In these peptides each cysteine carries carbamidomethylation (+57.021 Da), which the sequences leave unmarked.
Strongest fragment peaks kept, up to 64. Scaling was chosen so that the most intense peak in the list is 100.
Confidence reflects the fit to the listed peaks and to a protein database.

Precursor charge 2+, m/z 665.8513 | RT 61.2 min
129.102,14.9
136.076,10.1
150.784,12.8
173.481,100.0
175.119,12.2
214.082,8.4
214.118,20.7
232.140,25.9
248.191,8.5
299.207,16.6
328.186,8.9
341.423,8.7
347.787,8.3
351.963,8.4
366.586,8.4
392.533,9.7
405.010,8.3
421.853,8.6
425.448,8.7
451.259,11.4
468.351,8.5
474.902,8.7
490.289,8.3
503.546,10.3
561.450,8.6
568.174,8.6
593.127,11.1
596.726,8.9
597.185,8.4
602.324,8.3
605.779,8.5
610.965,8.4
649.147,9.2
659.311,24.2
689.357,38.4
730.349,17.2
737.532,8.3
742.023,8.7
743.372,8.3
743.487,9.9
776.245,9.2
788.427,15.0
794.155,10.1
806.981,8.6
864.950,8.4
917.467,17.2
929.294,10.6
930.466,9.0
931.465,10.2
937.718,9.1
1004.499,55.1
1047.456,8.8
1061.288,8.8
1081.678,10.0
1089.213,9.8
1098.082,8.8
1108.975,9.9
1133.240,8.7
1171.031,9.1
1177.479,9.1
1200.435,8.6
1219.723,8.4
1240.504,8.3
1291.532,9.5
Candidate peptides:
* GVGLSEVSAEQVR | 99%
PTMs: none
Elemental formula: C55H95N17O21
Precursor mass error: -0.6 ppm
Matched intensity: 22%
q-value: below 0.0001
Protein match: NADP-dependent oxidoreductase domain-containing protein (CHLRE_11g467622v5, A0A2K3D7G5)
Protein positions: 161-173
Taxon: Chlamydomonas reinhardtii
Measured neutral mass: 1329.688 Da
Order not fixed by the main ion series: G1-G3, A9-V12
Peak annotations: {"y9": 1004.499, "y6": 689.357, "b3": 214.118, "y8": 917.467, "y7": 788.427, "a2": 129.102, "y1": 175.119, "y5": 602.324}

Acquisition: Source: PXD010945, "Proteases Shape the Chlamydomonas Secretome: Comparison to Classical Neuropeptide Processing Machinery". Derived from Chlamydomonas reinhardtii. The sample: material: soluble secretome of mating gametes; extract: SDS-PAGE gel slice, tryptic digest. Protein cleavage by trypsin. Recorded with HCD fragmentation (instrument: Orbitrap Fusion).